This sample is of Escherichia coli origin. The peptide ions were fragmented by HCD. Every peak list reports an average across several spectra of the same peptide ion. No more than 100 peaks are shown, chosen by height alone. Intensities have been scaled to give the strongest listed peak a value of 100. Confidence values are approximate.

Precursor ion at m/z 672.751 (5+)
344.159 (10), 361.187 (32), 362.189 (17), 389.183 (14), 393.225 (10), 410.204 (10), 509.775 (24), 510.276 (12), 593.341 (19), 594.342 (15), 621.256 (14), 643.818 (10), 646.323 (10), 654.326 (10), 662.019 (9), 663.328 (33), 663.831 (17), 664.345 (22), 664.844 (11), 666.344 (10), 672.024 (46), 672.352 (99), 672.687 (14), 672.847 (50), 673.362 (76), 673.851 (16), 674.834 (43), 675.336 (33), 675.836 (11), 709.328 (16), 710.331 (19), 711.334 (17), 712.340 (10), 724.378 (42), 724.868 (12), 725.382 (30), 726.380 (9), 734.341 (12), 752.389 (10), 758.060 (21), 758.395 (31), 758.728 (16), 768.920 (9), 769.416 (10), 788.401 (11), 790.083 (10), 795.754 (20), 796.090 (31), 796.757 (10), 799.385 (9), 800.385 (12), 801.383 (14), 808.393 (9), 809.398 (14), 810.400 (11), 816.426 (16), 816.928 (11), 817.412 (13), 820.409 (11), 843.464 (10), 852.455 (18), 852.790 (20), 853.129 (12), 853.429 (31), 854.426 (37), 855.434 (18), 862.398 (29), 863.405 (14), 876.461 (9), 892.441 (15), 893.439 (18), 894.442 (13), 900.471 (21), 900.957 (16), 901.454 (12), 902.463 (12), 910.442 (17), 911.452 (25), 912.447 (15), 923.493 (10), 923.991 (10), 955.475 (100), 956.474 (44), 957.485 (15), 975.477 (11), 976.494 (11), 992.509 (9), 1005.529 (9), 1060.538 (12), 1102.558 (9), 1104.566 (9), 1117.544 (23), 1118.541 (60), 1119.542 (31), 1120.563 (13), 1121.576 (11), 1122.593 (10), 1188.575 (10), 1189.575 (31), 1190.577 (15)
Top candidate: M(+15.99)KETDIAGILTSTHTIALVGASDKPDRPSYR - high, 99%
Molecular formula: C144H239N41O49S; Share of listed intensity explained: 27%; From protein: Uncharacterized protein YccU (yccU, P75874); Taxon: Escherichia coli
Explained peaks:
mz,ion
674.834,y12^2
724.378,y13^2
675.336,y12^2 13C
758.395,y21^3 13C
796.090,y22^3 13C
862.398,b8
509.775,y8^2
758.060,y21^3
900.471,b17^2
795.754,y22^3
852.790,y24^3 13C
852.455,y24^3
816.426,y15^2
758.728,y21^3 13C2
863.405,b8 13C
621.256,b5
724.868,y13^2 13C
510.276,y8^2 13C
853.129,y24^3 13C2
734.341,b6
816.928,y15^2 13C
675.836,y12^2 13C2
975.477,b9
976.494,b9 13C
923.493,y17^2
923.991,y17^2 13C
646.323,y11^2
808.393,b15^2
799.385,b15-H2O^2